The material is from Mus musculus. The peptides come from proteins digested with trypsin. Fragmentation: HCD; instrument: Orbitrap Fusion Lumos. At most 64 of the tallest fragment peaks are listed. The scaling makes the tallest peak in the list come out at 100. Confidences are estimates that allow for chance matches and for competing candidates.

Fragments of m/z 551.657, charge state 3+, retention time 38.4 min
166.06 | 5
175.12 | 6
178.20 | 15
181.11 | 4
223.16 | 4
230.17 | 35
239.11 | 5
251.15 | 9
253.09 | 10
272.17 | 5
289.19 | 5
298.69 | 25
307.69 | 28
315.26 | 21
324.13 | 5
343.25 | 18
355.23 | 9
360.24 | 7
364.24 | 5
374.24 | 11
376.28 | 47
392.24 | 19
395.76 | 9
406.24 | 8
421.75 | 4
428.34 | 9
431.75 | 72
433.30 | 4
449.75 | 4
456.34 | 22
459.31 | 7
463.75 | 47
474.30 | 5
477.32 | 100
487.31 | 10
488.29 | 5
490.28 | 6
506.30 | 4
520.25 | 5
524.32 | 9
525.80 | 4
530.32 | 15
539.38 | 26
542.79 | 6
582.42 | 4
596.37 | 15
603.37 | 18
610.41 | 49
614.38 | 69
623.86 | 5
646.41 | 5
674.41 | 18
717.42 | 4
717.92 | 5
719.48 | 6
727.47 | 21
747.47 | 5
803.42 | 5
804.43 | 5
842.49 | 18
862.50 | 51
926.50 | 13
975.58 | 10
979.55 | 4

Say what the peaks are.
ion	m/z
y1 +K[TMT6plex]	376.28
y2 +T	477.32
y3 +H	614.38
y3^2+	307.69
y4 +I	727.47
y4^2+	364.24
y5 +D	842.49
y5^2+	421.75
y6 +H	979.55
y6^2+	490.28
y7^2+ +A	525.80
b1 +[TMT6plex]-I	343.25
b2 +L	456.34
b3 +M[Oxidation]	603.37
b4 +A	674.41
b5^2+ +H	406.24
b6 +D	926.50
b6^2+	463.75
y2-H2O	459.31
y3-H2O	596.37
y3-H2O^2+	298.69
y4-H2O^2+	355.23
b3-CH4SO	539.38
b4-CH4SO	610.41
b5-CH4SO	747.47
b6-CH4SO	862.50
b7-CH4SO	975.58
a1	315.26
a2	428.34
a4	646.41
p-CH4SO^3+	530.32
int. IH-CO	223.16
int. HT	239.11
int. IH	251.15
int. HD	253.09
int. AHD	324.13
cleaved tag	230.17

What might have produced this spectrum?
[TMT6plex]-ILM[Oxidation]AHDIHTK[TMT6plex] (confident, 99%)

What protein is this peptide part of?
N-acetyltaurine hydrolase (Pter, Q60866), residues 293 to 302.

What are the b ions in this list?
b1, b2, b3, b4, b5 and b6.

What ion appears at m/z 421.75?
For m/z 421.75, the assignment is y5^2+: the last 5 residues (DIHTK), charge 2+.